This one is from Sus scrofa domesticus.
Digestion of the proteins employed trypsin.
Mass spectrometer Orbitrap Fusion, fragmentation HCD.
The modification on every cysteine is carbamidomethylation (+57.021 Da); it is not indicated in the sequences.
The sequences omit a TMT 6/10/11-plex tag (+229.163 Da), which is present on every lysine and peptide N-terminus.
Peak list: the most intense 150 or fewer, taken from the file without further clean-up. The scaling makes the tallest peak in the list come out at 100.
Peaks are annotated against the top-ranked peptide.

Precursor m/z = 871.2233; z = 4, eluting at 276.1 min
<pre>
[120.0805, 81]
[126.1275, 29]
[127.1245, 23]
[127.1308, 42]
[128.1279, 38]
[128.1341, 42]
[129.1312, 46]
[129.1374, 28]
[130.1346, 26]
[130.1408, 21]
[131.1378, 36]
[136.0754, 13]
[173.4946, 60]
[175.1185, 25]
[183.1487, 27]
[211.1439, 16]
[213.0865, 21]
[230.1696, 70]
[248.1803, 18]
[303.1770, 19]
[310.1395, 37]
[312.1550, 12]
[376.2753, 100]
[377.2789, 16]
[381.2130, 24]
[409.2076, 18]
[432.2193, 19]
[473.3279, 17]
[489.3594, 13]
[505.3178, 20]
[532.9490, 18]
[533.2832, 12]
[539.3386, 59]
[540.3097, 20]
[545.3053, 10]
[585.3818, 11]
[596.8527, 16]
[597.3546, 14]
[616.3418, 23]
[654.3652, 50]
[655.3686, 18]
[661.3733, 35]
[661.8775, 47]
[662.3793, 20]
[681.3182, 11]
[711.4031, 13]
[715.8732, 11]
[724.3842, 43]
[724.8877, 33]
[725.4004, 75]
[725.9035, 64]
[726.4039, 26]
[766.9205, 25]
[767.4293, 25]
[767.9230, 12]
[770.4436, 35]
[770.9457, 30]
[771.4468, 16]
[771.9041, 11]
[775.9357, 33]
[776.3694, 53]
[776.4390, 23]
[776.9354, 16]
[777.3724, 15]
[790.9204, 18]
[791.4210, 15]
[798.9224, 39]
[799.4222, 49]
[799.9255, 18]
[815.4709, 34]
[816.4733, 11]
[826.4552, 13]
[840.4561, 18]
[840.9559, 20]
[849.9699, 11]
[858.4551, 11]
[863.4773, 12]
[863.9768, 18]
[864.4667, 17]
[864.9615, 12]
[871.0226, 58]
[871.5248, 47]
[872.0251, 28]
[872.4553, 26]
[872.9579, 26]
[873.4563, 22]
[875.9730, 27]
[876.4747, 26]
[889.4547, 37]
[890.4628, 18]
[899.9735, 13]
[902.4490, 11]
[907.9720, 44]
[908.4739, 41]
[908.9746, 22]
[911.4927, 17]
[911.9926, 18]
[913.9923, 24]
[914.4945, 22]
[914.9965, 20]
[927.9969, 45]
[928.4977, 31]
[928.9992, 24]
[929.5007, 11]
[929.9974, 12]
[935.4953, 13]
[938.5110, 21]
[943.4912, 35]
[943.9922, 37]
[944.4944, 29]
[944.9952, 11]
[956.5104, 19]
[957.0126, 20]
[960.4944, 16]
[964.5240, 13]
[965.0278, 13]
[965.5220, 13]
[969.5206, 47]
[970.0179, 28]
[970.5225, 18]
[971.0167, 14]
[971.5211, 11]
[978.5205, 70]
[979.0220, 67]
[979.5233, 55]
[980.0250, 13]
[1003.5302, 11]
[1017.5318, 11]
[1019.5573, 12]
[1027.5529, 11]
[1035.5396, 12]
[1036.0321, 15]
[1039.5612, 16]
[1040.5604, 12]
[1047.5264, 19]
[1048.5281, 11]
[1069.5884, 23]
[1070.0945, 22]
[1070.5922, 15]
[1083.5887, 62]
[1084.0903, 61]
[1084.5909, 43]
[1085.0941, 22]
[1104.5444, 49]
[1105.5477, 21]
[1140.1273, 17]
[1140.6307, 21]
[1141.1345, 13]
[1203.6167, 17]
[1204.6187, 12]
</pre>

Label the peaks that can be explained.
175.1185 y1 +R
303.1770 y2 +Q
432.2193 y3 +E
545.3053 y4 +L
616.3418 y5 +A
776.3694 y6 +C
889.4547 y7 +L
960.4944 y8 +A
1047.5264 y9 +S
1104.5444 y10 +G
1203.6167 y11 +V
943.4912 y17^2
585.3818 b3 +ELL
815.4709 b5 +TE
1019.5573 b7 +FG
770.4436 b9^2 +YK
863.4773 b11^2 +GE
927.9969 b12^2 +E
978.5205 b13^2 +T
1083.5887 b15^2 +PI
1140.1273 b16^2 +I
969.5206 b13-H2O^2
120.0805 imm F
136.0754 imm Y
230.1696 intact tag
126.1275 reporter ion
127.1245 reporter ion
127.1308 reporter ion
128.1279 reporter ion
128.1341 reporter ion
129.1312 reporter ion
129.1374 reporter ion
130.1346 reporter ion
130.1408 reporter ion
131.1378 reporter ion
770.9457 b9^2 13C
771.4468 b9^2 13C2
777.3724 y6 13C
816.4733 b5 13C
863.9768 b11^2 13C
890.4628 y7 13C
928.4977 b12^2 13C
928.9992 b12^2 13C2
929.5007 b12^2 13C3
943.9922 y17^2 13C
944.4944 y17^2 13C2
944.9952 y17^2 13C3
970.0179 b13-H2O^2 13C
970.5225 b13-H2O^2 13C2
971.0167 b13-H2O^2 13C3
979.0220 b13^2 13C
979.5233 b13^2 13C2
980.0250 b13^2 13C3
1048.5281 y9 13C
1084.0903 b15^2 13C
1084.5909 b15^2 13C2
1085.0941 b15^2 13C3
1105.5477 y10 13C
1140.6307 b16^2 13C
1141.1345 b16^2 13C2
1204.6187 y11 13C

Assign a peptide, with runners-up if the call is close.
ELLTEFGYKGEETPIIVGSALCALEQR
Posterior probability: 0.99